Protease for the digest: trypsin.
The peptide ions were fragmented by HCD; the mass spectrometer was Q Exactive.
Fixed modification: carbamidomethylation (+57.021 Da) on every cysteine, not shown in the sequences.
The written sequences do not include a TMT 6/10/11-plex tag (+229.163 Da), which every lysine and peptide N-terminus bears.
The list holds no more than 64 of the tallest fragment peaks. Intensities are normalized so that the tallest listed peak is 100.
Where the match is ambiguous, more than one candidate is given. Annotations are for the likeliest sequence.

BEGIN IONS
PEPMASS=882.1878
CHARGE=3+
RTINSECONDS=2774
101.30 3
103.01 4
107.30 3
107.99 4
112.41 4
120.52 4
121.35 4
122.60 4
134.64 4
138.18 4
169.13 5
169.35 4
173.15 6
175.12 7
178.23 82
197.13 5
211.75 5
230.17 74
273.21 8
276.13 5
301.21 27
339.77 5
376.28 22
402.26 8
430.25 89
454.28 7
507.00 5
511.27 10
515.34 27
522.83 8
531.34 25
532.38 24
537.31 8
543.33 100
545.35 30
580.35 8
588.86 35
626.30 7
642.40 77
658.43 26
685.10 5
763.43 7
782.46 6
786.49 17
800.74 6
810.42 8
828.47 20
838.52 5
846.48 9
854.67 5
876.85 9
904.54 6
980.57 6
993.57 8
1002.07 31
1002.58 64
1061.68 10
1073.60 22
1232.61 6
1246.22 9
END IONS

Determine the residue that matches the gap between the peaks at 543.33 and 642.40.
Gap 99.07: valine (V), residue mass 99.07.

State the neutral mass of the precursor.
With 1.00728 as the proton mass, (m/z − 1.00728) × 3 = 2643.542 Da.

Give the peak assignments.
376.28 y1; 532.38 y2; 1061.68 y5; 531.34 y5²⁺; 588.86 y6²⁺; 1002.07 y14²⁺; 301.21 b1; 430.25 b2; 543.33 b3; 642.40 b4; 838.52 b6; 522.83 y5-NH3²⁺; 580.35 y6-NH3²⁺; 993.57 y14-NH3²⁺; 273.21 a1; 402.26 a2; 515.34 a3; 169.13 int VP-CO; 197.13 int VP; 230.17 intact tag; 1002.58 y14²⁺ iso1

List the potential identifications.
AEIVPVTTTVLDDKGDRK (firm)

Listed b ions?
b1, b2, b3, b4 and b6.

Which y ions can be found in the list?
y1, y2, y5, y6 and y14.